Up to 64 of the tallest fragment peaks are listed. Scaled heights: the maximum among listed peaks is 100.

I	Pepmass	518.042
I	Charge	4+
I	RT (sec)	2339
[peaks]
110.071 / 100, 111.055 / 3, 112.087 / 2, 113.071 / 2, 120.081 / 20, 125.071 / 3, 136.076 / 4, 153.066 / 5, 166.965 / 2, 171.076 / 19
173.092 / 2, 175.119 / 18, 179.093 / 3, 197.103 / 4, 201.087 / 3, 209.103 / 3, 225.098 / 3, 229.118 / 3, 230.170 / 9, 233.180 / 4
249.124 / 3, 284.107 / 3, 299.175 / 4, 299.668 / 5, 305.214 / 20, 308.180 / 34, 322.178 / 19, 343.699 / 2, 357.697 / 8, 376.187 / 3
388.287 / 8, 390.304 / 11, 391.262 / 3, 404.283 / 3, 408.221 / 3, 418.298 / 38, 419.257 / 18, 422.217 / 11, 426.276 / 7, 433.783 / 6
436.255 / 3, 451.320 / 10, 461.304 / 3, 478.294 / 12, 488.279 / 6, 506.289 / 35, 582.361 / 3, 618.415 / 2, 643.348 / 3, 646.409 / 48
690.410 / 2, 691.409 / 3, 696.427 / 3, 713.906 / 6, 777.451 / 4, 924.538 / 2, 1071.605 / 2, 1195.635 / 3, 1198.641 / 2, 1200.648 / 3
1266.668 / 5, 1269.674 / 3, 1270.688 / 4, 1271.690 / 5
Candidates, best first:
- (tmtpro)-NSHAEFLDIMK(tmtpro)R	very high
Molecular formula: C79[13C]14H151N21[15N]4O25S; Calculated mass: 2068.1385 Da; Backbone bonds with an ion: 7 of 11; Species: Homo sapiens
Peak annotations:
110.07: imm(H)
506.29: b2
305.21: tag ion
120.08: imm(F)
322.18: b3++
175.12: y1
419.26: b1
478.29: a2
422.22: b5++
357.70: b4++
426.28: y4++
713.91: y9++
488.28: b2-H2O
197.10: internal SH-CO
376.19: internal FLD
209.10: internal HA
201.09: internal AE
391.26: a1
229.12: internal LD
643.35: b3
225.10: internal SH
173.09: internal AE-CO
112.09: imm(R-NH3)

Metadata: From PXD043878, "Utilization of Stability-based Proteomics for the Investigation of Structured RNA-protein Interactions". organism=Homo sapiens. Sample conditions: strain: LNCaP; material: nuclear lysate. Proteins were proteolysed with trypsin. Acquired on Orbitrap Exploris 480 with HCD.